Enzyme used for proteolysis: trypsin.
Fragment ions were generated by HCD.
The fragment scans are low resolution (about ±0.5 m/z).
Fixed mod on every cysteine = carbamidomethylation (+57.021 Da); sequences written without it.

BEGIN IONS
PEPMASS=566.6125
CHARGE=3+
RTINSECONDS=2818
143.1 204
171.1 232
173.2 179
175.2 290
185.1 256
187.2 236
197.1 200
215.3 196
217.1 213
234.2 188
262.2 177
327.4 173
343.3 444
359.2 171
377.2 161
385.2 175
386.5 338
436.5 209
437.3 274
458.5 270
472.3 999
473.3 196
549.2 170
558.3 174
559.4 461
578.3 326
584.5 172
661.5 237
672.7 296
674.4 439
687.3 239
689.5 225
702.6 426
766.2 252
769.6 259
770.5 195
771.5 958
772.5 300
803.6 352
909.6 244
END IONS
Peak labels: {"175.2": "y1", "343.3": "y3", "559.4": "y5", "674.4": "y6", "771.5": "y7", "386.5": "y7²⁺", "143.1": "b2", "578.3": "b6", "769.6": "y14-H2O²⁺", "772.5": "y7 iso1"}
Rank 1: AAQGHLTFTPDTDAPR
Confidence: almost certain
Competing matches: none in contention
Cleavages seen: 7 of 15 | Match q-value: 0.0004 | Protein match: DUF3006 domain-containing protein (DR_0296, Q9RXL4) | Residues: 52-67 | Protein's organism: Deinococcus radiodurans | Precursor neutral mass: 1696.816 Da | Residues the ladder does not order: Q3-L6, T7-T9, T12-D13, A14-P15